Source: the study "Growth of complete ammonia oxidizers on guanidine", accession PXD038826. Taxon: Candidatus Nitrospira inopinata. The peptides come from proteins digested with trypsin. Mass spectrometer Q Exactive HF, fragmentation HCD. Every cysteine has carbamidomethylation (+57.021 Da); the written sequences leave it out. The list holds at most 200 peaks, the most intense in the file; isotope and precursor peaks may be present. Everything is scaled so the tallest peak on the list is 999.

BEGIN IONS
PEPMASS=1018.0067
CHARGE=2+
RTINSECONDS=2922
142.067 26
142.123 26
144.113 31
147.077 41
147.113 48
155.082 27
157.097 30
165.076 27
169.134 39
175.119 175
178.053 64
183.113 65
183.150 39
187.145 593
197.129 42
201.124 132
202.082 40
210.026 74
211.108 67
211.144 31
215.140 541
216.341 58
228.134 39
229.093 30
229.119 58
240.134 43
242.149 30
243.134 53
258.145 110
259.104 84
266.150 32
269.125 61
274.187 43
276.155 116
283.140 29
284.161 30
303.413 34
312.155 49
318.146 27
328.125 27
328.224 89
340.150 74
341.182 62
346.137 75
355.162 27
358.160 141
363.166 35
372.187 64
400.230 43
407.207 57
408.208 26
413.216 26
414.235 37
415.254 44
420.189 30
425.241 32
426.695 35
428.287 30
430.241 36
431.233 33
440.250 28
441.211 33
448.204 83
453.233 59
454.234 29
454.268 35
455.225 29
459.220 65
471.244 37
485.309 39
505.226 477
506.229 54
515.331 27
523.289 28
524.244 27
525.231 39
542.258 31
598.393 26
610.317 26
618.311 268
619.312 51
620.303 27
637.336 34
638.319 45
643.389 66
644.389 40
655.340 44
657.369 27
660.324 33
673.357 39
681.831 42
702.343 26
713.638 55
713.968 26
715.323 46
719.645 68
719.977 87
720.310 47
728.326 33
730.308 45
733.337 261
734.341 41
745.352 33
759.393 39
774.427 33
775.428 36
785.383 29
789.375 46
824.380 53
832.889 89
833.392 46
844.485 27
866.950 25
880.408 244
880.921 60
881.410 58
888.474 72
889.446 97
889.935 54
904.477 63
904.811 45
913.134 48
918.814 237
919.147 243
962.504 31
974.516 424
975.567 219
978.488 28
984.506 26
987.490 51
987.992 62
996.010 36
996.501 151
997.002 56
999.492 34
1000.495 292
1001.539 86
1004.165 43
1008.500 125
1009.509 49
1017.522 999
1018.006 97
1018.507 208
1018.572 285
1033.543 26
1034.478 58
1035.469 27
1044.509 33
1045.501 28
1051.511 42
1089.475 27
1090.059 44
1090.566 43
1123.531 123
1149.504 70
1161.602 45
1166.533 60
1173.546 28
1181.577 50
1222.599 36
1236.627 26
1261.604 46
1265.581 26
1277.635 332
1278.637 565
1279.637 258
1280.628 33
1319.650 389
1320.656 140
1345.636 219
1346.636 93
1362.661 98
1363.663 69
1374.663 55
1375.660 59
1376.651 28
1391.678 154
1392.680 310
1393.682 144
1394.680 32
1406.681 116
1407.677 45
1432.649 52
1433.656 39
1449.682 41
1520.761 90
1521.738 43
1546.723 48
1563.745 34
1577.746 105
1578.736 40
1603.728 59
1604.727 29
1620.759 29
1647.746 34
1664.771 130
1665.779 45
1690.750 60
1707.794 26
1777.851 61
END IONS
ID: TILSGNSPVDK[Carbamyl]FDIGGDEK, probability 90%
Calculated mass: 2033.9906 Da | Precursor mass error: +4.1 ppm | Explained intensity: 31% | Backbone bonds with an ion: 15 of 18 | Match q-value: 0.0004 | Residues whose order the peaks leave open: T1-I2, P8-V9, G16-D17
Peak identities:
147.11: y1
187.15: a2
197.13: b2-18
215.14: b2
228.13: internal-IGG
258.15: y2-18
259.10: internal-SGN
266.15: internal-SPV-18
276.16: y2
284.16: internal-SPV
312.16: internal-PVD
328.22: b3
346.14: internal-SGNS
372.19: internal-LSGN
415.25: b4
448.20: y4
454.27: b5-18
505.23: y5
506.23: y5 13C
618.31: y6
619.31: y6 13C
655.34: b7-18
673.36: b7
681.83: y12^2+
715.32: y7-18
733.34: y7
734.34: y7 13C
745.35: internal-PVDK[Carbamyl]FD
880.41: y8
881.41: y8 13C
984.51: b10
1018.01: p^2+
1018.51: p^2+ 13C
1034.48: y9-17
1051.51: y9
1149.50: y10-17
1166.53: y10
1345.64: y12-17
1346.64: y12-17 13C
1362.66: y12
1363.66: y12 13C
1432.65: y13-17
1433.66: y13-17 13C
1449.68: y13
1563.75: y14
1603.73: y15-17
1604.73: y15-17 13C
1620.76: y15
1690.75: y16-17
1707.79: y16